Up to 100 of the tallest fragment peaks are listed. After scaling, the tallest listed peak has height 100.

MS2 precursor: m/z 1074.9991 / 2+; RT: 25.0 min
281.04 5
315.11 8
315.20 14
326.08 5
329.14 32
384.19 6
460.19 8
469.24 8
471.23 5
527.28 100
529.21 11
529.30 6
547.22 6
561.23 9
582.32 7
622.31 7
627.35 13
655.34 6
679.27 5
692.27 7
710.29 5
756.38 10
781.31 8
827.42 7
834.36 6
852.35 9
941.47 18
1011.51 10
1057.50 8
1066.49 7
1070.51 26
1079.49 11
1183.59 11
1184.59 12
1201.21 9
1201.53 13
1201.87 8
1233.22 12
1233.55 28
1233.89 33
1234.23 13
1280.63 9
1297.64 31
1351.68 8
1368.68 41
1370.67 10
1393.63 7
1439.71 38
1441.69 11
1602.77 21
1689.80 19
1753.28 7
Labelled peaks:
* 315.20 = y3 +APK
* 527.28 = y5 +PD
* 655.34 = y6 +Q
* 756.38 = y7 +T
* 827.42 = y8 +A
* 941.47 = y9 +N
* 1070.51 = y10 +E
* 1183.59 = y11 +L
* 1297.64 = y12 +N
* 1368.68 = y13 +A
* 1439.71 = y14 +A
* 1602.77 = y15 +Y
* 1689.80 = y16 +S
* 329.14 = b3 +DVN
* 460.19 = b4 +M
* 547.22 = b5 +S
* 710.29 = b6 +Y
* 781.31 = b7 +A
* 852.35 = b8 +A
* 1079.49 = b10 +NL
* 1393.63 = b13 +ENA
* 1280.63 = y12-NH3
* 529.21 = b5-H2O
* 692.27 = b6-H2O
* 1066.49 = precursor-NH3++
* 1184.59 = y11 M+1
First choice: DVNMSYAANLENATQPDAPK (confident)
Chemical formula: C90H141N25O34S | Monoisotopic mass: 2147.9793 Da | Precursor error: +2.0 ppm | Matched intensity: 65% | Bond coverage: 14 of 19 | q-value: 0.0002 | From protein: Pyruvate dehydrogenase complex, E1 component, pyruvate dehydrogenase, beta subunit (pdhB, Q1D8Y7) | Species: Myxococcus xanthus | Measured neutral mass: 2147.984 Da

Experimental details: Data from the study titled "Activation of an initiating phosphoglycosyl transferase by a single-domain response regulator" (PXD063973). The origin of the sample is Myxococcus xanthus DK 1622. Cells grown exponentially in 1% CTT broth; whole-cell SLS lysis, trypsin digest and DIA, or biotin labelling, streptavidin pull-down and on-bead digest with DDA; nanoLC C18, Orbitrap Exploris 480, HCD. The protein sample was treated with trypsin for digestion. Spectra from Orbitrap Exploris 480, fragmentation method HCD.